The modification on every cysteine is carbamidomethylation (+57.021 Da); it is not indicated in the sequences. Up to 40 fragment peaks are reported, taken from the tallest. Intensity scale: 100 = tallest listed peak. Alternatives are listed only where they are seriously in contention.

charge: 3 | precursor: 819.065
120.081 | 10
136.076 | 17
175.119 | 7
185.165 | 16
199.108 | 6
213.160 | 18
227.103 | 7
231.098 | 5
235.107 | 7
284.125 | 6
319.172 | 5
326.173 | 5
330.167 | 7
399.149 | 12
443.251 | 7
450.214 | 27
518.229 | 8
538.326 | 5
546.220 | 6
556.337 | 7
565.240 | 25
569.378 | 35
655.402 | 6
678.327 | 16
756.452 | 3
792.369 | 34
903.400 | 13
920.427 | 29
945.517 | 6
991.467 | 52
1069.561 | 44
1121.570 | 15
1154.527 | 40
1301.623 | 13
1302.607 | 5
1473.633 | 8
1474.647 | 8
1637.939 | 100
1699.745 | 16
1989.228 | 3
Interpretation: VIITEVTPEGN(+0.98)FYAQNIDMGSR [strong, 95%]
PTMs: deamidation on N11
Chemical formula: C107H167N27O37S
Monoisotopic mass: 2454.1737 Da
Measured neutral mass: 2454.173 Da
Residues the ladder does not order: V1-I2, I3-E5, P8-E9, G10-F12, G20-S21
Fragment annotation: y(1)+ 175.119 | y(3)+ 319.172 | y(4)+ 450.214 | y(5)+ 565.240 | y(6)+ 678.327 | y(7)+ 792.369 | y(8)+ 920.427 | y(9)+ 991.467 | y(10)+ 1154.527 | y(13)+ 1473.633 | y(15)+ 1699.745 | b(2)+ 213.160 | b(5)+ 556.337 | b(6)+ 655.402 | b(7)+ 756.452 | y(8)-NH3+ 903.400 | b(5)-H2O+ 538.326 | a(2)+ 185.165 | internal TP 199.108 | internal PE 227.103 | internal TE 231.098 | internal YA 235.107 | internal PEG 284.125 | internal TEV 330.167 | internal PEGN(+0.98) 399.149 | internal ITEV 443.251 | internal PEGN(+0.98)F 546.220 | imm(F) 120.081 | imm(Y) 136.076 | y(13)+ isotope 1474.647

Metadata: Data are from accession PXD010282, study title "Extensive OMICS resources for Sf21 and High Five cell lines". Organisms in this study: Spodoptera frugiperda and Trichoplusia ni. Sample conditions: strain: High Five; material: cells; extract: tryptic peptides, high pH reversed-phase prefractionated; method: MaxQuant Andromeda peak list, HCD FTMS. For digestion, trypsin was used. The peak lists were processed by MaxQuant, which moves fragments of known charge to their 1+ m/z.